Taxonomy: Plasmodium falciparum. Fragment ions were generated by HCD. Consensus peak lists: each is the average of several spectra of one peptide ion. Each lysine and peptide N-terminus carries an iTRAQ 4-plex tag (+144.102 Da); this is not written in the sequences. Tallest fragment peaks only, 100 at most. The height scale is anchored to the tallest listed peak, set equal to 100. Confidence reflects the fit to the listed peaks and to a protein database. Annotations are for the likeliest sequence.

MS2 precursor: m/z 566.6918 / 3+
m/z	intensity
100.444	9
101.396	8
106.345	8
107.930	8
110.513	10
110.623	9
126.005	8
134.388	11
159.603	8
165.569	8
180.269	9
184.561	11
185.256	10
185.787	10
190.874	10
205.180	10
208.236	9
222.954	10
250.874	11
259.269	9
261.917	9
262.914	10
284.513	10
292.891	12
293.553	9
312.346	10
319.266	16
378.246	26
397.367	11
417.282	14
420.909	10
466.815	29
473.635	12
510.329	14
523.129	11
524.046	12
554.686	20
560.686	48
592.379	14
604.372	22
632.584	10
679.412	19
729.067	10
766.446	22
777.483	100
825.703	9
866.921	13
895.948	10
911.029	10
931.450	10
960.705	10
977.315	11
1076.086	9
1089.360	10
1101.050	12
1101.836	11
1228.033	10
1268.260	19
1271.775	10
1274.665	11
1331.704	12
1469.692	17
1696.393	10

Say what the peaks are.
[(378.246, "y2 +SK"), (592.379, "y4 +TI"), (679.412, "y5 +S"), (766.446, "y6 +S"), (417.282, "b4^2"), (466.815, "b5^2 +V"), (510.329, "b6^2 +S"), (604.372, "b8^2 +ST"), (560.686, "precursor-H2O^3")]

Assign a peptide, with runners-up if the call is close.
  KKGSVSSTISK [99%]

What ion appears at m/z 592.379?
The peak at m/z 592.379 comes from y4, that is, the last 4 residues (TISK), charge 1+.

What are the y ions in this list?
y2, y4, y5 and y6.